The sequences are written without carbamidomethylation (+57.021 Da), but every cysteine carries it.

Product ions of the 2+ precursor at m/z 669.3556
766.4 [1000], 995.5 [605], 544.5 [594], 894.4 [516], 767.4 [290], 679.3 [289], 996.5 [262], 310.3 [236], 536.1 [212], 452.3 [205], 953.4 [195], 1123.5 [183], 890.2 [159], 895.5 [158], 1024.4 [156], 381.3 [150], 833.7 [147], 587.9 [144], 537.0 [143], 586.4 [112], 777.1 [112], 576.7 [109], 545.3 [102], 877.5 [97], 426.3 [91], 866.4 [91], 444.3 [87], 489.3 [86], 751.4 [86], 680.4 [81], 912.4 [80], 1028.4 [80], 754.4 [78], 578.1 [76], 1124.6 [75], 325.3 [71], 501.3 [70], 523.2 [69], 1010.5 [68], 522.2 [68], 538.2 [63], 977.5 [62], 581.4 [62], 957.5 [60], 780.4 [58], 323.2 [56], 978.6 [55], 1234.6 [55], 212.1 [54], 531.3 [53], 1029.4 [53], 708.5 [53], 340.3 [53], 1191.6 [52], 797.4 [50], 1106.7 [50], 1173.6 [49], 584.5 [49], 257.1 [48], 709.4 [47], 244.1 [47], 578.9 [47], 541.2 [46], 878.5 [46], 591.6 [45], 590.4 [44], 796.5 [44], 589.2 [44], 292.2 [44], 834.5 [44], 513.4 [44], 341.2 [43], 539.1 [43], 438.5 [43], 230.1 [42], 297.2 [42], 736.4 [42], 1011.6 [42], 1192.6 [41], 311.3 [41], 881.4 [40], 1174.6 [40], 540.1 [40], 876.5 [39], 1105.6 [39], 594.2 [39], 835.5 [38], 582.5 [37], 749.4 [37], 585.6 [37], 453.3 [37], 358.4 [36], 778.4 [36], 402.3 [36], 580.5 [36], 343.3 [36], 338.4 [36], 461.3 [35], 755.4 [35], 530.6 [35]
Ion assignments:
310.3 → y2
381.3 → y3
452.3 → y4
679.3 → y6
766.4 → y7
894.4 → y8
995.5 → y9
1123.5 → y10
343.3 → b3
444.3 → b4
957.5 → b9
1028.4 → b10
1191.6 → b11
292.2 → y2-H2O
749.4 → y7-NH3
876.5 → y8-H2O
877.5 → y8-NH3
977.5 → y9-H2O
489.3 → y9-H2O^2
1105.6 → y10-H2O
325.3 → b3-H2O
426.3 → b4-H2O
754.4 → b7-H2O
1010.5 → b10-H2O
1173.6 → b11-H2O
453.3 → y4+i
680.4 → y6+i
767.4 → y7+i
878.5 → y8-NH3+i
895.5 → y8+i
996.5 → y9+i
1029.4 → b10+i
1124.6 → y10+i
1192.6 → b11+i
Call: LTQTQSLNAAYK (prob. 99%)
Modifications: none | Molecular formula: C58H96N16O20 | Calculated mass: 1336.6987 Da | Error: -1.5 ppm | Matched intensity: 52% | Taxon: Bdellovibrio bacteriovorus | Order not shown by the fragments: L1-T2, L7-N8

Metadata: Sample details: organism: Bdellovibrio bacteriovorus; material: cells; extract: sucrose gradient top fraction (soluble cytosolic proteins); method: LTQ Orbitrap Velos, CID, 120 min stepped gradient. Digestion protease: trypsin. Fragmentation was carried out by CID. Expect fragment mass errors of up to 0.5 m/z.